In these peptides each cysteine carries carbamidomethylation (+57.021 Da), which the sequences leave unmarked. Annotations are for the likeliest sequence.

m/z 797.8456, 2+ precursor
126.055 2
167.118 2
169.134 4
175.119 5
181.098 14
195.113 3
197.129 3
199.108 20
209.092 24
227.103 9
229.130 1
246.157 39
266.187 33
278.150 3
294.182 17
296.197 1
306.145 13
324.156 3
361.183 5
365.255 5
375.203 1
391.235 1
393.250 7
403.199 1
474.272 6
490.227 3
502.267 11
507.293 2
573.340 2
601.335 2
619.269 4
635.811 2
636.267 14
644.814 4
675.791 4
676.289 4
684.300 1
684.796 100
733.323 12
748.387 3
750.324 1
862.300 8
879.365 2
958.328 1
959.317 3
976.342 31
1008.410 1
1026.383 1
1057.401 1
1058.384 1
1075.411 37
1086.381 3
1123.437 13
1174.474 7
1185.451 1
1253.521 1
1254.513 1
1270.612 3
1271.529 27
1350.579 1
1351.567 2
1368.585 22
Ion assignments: 175.119 = y1 +R | 246.157 = y2 +A | 361.183 = y3 +D | 490.227 = y4 +E | 619.269 = y5 +E | 862.300 = y6 +Y[Phospho] | 976.342 = y7 +N | 1075.411 = y8 +V | 1174.474 = y9 +V | 1271.529 = y10 +P | 636.267 = y10++ | 1368.585 = y11 +P | 684.796 = y11++ | 733.323 = y12++ +P | 227.103 = b2 +EP | 324.156 = b3 +P | 229.130 = y2-NH3 | 958.328 = y7-H2O | 959.317 = y7-NH3 | 1057.401 = y8-H2O | 1058.384 = y8-NH3 | 1253.521 = y10-H2O | 1254.513 = y10-NH3 | 1350.579 = y11-H2O | 1351.567 = y11-NH3 | 675.791 = y11-H2O++ | 676.289 = y11-NH3++ | 209.092 = b2-H2O | 306.145 = b3-H2O | 403.199 = b4-H2O | 502.267 = b5-H2O | 601.335 = b6-H2O | 199.108 = a2 | 167.118 = internal PP-CO | 169.134 = internal PV-CO | 195.113 = internal PP | 197.129 = internal PV | 294.182 = internal PPV | 296.197 = internal PVV | 391.235 = internal PPPV | 393.250 = internal PPVV | 507.293 = internal PPVVN | 750.324 = internal PPVVNY[Phospho]
First choice: EPPPVVNY[Phospho]EEDAR
Conf.: very strong
Modified residues: phosphorylation on Y8
Mass error: +3.4 ppm
Share of listed intensity explained: 82%
Cleavages seen: 12 of 12

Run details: Sample details: run type: standard; material: synthetic phosphopeptide library; library pool: 4. The peptides are synthetic standards.